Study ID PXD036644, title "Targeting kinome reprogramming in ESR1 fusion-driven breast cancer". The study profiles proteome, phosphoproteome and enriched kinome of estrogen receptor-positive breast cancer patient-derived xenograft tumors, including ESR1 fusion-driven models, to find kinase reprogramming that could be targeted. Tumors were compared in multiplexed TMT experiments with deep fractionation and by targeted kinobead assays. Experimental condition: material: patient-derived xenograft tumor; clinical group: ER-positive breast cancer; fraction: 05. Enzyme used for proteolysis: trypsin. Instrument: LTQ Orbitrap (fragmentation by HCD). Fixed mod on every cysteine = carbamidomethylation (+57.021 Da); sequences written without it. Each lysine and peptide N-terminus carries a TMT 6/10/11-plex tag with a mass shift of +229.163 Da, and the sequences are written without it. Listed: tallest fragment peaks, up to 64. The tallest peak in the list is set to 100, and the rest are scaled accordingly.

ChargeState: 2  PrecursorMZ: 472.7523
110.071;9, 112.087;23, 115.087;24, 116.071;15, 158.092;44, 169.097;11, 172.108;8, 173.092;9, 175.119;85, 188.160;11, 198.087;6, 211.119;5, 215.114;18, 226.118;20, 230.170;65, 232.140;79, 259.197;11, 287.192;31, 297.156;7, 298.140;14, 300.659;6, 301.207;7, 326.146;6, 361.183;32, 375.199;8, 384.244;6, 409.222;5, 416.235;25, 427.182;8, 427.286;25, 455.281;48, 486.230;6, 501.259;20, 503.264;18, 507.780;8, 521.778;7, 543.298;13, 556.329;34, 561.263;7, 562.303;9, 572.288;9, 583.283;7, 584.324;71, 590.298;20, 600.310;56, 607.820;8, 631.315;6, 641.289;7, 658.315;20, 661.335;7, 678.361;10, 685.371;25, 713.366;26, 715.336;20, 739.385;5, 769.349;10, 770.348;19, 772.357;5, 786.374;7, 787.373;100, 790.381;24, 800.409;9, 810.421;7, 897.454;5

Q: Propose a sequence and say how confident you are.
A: GPAEEGR
Confidence in the match: 99%

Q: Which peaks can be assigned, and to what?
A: y1 at 175.119, y2 at 232.140, y3 at 361.183, y5 at 561.263, y6 at 658.315, b1 at 287.192, b2 at 384.244, b3 at 455.281, b4 at 584.324, b5 at 713.366, y1-NH3 at 158.092, y2-NH3 at 215.114, y6-NH3 at 641.289, a1 at 259.197, a3 at 427.286, a4 at 556.329, a5 at 685.371, int. PAE at 298.140, int. PAEE at 427.182, R-NH3 immonium at 112.087, whole tag at 230.170